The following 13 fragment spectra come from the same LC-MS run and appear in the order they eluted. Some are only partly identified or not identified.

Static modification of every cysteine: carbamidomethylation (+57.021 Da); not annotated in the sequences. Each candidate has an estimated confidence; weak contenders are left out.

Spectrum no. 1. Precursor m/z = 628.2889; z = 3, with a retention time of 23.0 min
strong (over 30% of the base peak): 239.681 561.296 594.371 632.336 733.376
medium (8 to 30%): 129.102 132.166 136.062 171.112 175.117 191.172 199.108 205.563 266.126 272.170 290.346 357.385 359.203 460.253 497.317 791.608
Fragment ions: y1 +R at 175.117; y2 +P at 272.170; y3 +S at 359.203; y4 +T at 460.253; y5 +T at 561.296; y6 +A at 632.336; y7 +T at 733.376; b2 +TP at 199.108; a2 at 171.112
Putative peptide: TPASKS[+79.9663]PSEGQTATTSPR (55%); alternatively TPASKSPS[+79.9663]EGQTATTSPR (20%); alternatively TPAS[+79.9663]KSPSEGQTATTSPR (10%); alternatively T[+79.9663]PASKSPSEGQTATTSPR (5%)
Too few site-determining ions to place the modification firmly.

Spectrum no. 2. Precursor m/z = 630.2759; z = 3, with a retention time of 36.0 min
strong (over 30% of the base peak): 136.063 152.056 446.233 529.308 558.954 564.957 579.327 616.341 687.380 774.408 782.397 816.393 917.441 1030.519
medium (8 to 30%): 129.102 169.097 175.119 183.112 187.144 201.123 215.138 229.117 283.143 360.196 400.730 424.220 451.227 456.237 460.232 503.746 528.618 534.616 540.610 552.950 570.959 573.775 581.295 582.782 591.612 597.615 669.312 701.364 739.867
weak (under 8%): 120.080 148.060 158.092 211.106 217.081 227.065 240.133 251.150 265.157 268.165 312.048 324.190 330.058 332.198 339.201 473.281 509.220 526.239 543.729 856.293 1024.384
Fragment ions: y1 +R at 175.119; y5 at 529.308; y5++ at 265.157; y6 +S at 616.341; y7 +A at 687.380; y8 +S at 774.408; y9++ +H at 456.237; b2 +TL at 215.138; y1-NH3 at 158.092; b8-H3PO4++ at 509.220; a2 at 187.144; precursor-H3PO4+++ at 597.615
Putative peptide: TLS[+79.9663]RCS[+79.9663]LHSASPASVR (70%); alternatively T[+79.9663]LSRCS[+79.9663]LHSASPASVR (15%); alternatively T[+79.9663]LS[+79.9663]RCSLHSASPASVR (5%)
Too few site-determining ions to place the modification firmly.

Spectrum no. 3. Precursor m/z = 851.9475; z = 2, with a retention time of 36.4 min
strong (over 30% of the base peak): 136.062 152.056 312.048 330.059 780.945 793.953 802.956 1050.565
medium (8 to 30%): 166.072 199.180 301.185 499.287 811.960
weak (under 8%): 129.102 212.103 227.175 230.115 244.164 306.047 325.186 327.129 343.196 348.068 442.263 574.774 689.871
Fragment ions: y2 +PK at 244.164; y3 +G at 301.185; y5 +PT at 499.287; y10++ at 574.774; b2 +LI at 227.175; y1-H2O at 129.102; y10-H3PO4 at 1050.565; y14-H3PO4++ at 689.871; a2 at 199.180; precursor-H3PO4++ at 802.956; int. VPQ at 325.186; int. IGTA at 343.196
Putative peptide: LIGTAVPQRTS[+79.9663]PTGPK (70%); alternatively LIGTAVPQRT[+79.9663]SPTGPK (15%)
Too few site-determining ions to place the modification firmly.

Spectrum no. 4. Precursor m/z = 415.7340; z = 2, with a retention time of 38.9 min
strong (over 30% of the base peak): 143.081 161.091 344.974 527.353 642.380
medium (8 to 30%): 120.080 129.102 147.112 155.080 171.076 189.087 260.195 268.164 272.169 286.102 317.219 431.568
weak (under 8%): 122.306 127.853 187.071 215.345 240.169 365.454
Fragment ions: y1 +K at 147.112; y2 +L at 260.195; y3 +G at 317.219; y5 +LP at 527.353; y6 +D at 642.380; b2 +ST at 189.087; y1-H2O at 129.102; b2-H2O at 171.076; b3-H2O at 286.102; a2 at 161.091; int. PG at 155.080; int. LPG at 268.164
Putative peptide: STDLPGLK (90%)
Elemental formula: C36H63N9O13
Theoretical neutral mass: 829.4545 Da
Mass error: -1.3 ppm
Bonds covered: 5 of 7
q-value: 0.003

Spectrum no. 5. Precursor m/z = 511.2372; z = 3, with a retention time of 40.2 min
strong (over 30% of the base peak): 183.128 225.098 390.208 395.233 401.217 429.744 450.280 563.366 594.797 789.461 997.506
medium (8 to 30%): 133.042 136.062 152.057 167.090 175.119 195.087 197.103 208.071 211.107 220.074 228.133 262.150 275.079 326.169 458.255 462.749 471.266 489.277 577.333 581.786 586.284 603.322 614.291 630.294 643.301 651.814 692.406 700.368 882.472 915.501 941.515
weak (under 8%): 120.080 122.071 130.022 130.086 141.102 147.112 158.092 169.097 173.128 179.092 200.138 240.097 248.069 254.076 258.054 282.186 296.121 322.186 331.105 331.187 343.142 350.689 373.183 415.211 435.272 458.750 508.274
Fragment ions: y1 +K at 147.112; y3 +FR at 450.280; y4 +I at 563.366; y4++ at 282.186; y5 +E at 692.406; y6 +P at 789.461; y6++ at 395.233; b2 +LN at 228.133; y1-NH3 at 130.086; y7-H3PO4++ at 429.744; b2-NH3 at 211.107; a2 at 200.138; imm(F) at 120.080; imm(C(cam)) at 133.042
Putative peptide: LNCSTS[+79.9663]PEIFRK (85%); alternatively LNCS[+79.9663]TSPEIFRK (10%)
Too few site-determining ions to place the modification firmly.
Elemental formula: C62H103N18O23PS
Theoretical neutral mass: 1530.6902 Da
Mass error: -0.3 ppm
Bonds covered: 6 of 11

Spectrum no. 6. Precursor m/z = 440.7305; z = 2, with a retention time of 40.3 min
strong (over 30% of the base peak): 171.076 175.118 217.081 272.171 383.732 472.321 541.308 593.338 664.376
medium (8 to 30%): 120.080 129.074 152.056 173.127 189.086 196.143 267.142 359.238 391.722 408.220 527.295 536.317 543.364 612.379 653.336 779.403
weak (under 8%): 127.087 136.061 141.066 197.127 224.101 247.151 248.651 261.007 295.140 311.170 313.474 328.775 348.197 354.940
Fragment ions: y1 +R at 175.118; y4 +FTL at 536.317; y5 +G at 593.338; y6 +A at 664.376; y7 +D at 779.403; b2 +TD at 217.081; a2 at 189.086; imm(F) at 120.080
Putative peptide: TDAGFTLR (90%)
Elemental formula: C38H61N11O13
Theoretical neutral mass: 879.4450 Da
Mass error: +1.6 ppm
Bonds covered: 5 of 7
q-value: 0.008

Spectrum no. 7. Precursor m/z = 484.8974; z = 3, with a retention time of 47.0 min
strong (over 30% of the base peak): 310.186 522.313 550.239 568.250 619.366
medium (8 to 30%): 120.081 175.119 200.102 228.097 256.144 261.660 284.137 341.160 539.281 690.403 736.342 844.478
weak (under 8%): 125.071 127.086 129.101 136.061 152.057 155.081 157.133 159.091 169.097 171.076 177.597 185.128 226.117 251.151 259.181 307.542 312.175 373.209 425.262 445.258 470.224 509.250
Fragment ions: y1 +R at 175.119; y2 +H at 312.175; y3 +L at 425.262; y4 +P at 522.313; y4++ at 261.660; y5 +P at 619.366; y5++ at 310.186; y6 +A at 690.403; y8 +GP at 844.478; b3-H3PO4 at 228.097; b6-H3PO4 at 568.250; b8-H3PO4 at 736.342; int. GP-CO at 127.086; int. GP at 155.081; int. PA at 169.097; int. GPA at 226.117; int. LH at 251.151; int. PW-CO at 256.144; int. PW at 284.137; int. PWG at 341.160; int. PPLH at 445.258; int. PWGPA at 509.250; imm(W) at 159.091
Putative peptide: GST[+79.9663]PWGPAPPLHR (65%); alternatively GS[+79.9663]TPWGPAPPLHR (35%)
Too few site-determining ions to place the modification firmly.

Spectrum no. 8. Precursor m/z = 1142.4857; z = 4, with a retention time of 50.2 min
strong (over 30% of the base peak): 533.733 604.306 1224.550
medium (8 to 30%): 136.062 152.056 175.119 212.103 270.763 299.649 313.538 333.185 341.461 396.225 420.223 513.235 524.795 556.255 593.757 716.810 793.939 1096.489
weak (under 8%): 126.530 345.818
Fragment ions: no assignments
Putative peptide: unassigned

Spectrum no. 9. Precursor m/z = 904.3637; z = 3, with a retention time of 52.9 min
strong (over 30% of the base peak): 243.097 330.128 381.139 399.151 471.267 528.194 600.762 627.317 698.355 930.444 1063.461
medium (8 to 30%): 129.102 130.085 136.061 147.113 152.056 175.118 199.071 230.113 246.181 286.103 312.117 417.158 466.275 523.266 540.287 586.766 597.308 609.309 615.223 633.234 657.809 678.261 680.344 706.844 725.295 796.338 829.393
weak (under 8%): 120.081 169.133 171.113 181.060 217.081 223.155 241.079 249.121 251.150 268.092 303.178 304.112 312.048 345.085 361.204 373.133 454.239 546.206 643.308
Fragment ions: no assignments
Putative peptide: no confident match

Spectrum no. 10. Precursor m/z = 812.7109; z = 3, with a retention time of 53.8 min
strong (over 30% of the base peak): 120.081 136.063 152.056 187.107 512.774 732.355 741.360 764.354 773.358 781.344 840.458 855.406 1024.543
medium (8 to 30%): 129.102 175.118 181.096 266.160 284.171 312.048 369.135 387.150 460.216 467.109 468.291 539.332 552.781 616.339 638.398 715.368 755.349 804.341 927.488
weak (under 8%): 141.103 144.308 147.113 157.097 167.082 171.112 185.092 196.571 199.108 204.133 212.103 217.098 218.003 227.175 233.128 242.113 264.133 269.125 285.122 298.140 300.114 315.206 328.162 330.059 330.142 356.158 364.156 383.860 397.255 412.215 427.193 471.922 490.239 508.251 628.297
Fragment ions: y1 +K at 147.113; y2 +H at 284.171; y3 +L at 397.255; y4 +A at 468.291; y5 +A at 539.332; y6 +V at 638.398; y8 +SD at 840.458; y9 +S at 927.488; y10 +P at 1024.543; y10++ at 512.774; b3 +GGP at 212.103; b4 +G at 269.125; b5 +S at 356.158; b6 +A at 427.193; y1-H2O at 129.102; y2-H2O at 266.160; y8-NH3++ at 412.215; b7-H2O at 508.251; b10-H3PO4 at 855.406; a5 at 328.162; int. PGS at 242.113; int. PSSD at 387.150; int. PTFN at 460.216; imm(F) at 120.081
Putative peptide: GGPGSAVS[+79.9663]PYPTFNPSSDVAALHK (70%); alternatively GGPGSAVSPY[+79.9663]PTFNPSSDVAALHK (15%); alternatively GGPGSAVSPYPT[+79.9663]FNPSSDVAALHK (10%)
Too few site-determining ions to place the modification firmly.

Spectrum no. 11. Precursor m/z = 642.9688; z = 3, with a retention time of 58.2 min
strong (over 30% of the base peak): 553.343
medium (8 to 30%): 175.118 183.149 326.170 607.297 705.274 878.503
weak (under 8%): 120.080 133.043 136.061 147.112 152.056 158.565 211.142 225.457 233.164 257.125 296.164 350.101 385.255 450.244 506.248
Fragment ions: y1 +R at 175.118; y3 +PL at 385.255; y5 +PA at 553.343; y8 +PLD at 878.503; b5 at 705.274; y6-NH3++ at 326.170; b4-H3PO4 at 506.248; b5-H3PO4 at 607.297; int. PL-CO at 183.149; int. PL at 211.142; imm(C(cam)) at 133.043
Putative peptide: S[+79.9663]WHLTPSCPLDPAPLR (70%); alternatively SWHLT[+79.9663]PSCPLDPAPLR (20%)
Too few site-determining ions to place the modification firmly.

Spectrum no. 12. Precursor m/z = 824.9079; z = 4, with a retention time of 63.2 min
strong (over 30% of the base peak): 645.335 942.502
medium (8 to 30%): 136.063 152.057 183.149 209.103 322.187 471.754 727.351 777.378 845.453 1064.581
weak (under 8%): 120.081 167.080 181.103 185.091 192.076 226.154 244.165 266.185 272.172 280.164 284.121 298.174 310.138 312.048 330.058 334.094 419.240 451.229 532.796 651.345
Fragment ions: y2 +PR at 272.172; y3 +F at 419.240; y5 +PE at 645.335; y7 +SL at 845.453; y8 +P at 942.502; y8++ at 471.754; b2 +AH at 209.103; b3 +L at 322.187; b4 +E at 451.229; b6 +SL at 651.345; b10 at 1064.581; b10++ at 532.796; b14++ at 777.378; int. PS-H2O at 167.080; int. PS at 185.091; int. IPS-H2O at 280.164; int. IPS at 298.174; imm(F) at 120.081
Putative peptide: AHLESLVASRPS[+79.9663]PQPLAET[+79.9663]PIPSLPEFPR (90%)
Elemental formula: C142H228N38O48P2
Theoretical neutral mass: 3295.6043 Da
Mass error: -0.6 ppm
Bonds covered: 11 of 28
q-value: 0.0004

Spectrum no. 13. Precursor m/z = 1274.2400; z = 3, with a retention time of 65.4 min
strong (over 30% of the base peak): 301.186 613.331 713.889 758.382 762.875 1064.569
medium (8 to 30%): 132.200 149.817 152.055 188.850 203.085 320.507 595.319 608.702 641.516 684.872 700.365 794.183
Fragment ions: y3 +PGK at 301.186; y7 at 613.331; y8 +S at 700.365; y12 at 1064.569; y16++ at 762.875; b2 +AM at 203.085; y7-H2O at 595.319; y16-H3PO4++ at 713.889
Putative peptide: AMVADNSLYDPES[+79.9663]PVTPSTPGSPPVS[+79.9663]PGPLSPGGTPGK (20%); alternatively AMVADNSLYDPESPVT[+79.9663]PSTPGSPPVS[+79.9663]PGPLSPGGTPGK (10%); alternatively AMVADNSLYDPESPVTPST[+79.9663]PGSPPVS[+79.9663]PGPLSPGGTPGK (10%); alternatively AMVADNS[+79.9663]LYDPESPVTPSTPGSPPVS[+79.9663]PGPLSPGGTPGK (5%)
Too few site-determining ions to place the modification firmly.

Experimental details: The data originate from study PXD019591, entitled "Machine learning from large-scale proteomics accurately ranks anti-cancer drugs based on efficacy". organism=Homo sapiens. Recorded for this sample: material: cancer cell line. For digestion, trypsin was used. Source instrument: Q Exactive Plus.